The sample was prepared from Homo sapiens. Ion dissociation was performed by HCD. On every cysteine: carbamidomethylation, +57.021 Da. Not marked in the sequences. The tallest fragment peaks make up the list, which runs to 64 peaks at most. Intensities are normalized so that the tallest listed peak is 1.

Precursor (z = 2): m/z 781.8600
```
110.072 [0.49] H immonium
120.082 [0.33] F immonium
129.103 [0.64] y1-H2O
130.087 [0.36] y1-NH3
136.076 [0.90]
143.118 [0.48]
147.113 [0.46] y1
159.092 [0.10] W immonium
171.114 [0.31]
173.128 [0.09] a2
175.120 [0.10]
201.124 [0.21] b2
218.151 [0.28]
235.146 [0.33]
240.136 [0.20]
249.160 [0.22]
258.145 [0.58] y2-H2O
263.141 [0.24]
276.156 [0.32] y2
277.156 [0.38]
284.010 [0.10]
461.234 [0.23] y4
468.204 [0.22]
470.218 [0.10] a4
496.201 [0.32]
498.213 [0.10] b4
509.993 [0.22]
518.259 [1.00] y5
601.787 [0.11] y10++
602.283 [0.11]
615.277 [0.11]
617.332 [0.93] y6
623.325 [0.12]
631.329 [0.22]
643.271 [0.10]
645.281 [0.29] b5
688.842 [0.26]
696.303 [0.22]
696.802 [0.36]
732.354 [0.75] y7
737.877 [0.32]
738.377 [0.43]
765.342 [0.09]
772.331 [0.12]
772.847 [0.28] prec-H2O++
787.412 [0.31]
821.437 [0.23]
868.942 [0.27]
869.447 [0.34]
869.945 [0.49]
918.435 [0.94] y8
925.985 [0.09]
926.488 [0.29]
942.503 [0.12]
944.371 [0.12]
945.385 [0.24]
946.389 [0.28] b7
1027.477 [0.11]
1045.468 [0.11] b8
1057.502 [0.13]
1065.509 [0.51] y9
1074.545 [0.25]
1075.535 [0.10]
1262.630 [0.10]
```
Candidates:
1. ISCHFWDVGGQEK | high
Modifications: only the fixed ones
Calculated mass: 1561.6984 Da
Precursor mass error: +4.5 ppm
Bonds covered: 10 of 12
Protein: ADP-ribosylation factor-like protein 4C (ARL4C, P56559)
Measured neutral mass: 1561.705 Da
Order taken from the database: I1-S2, G10-Q11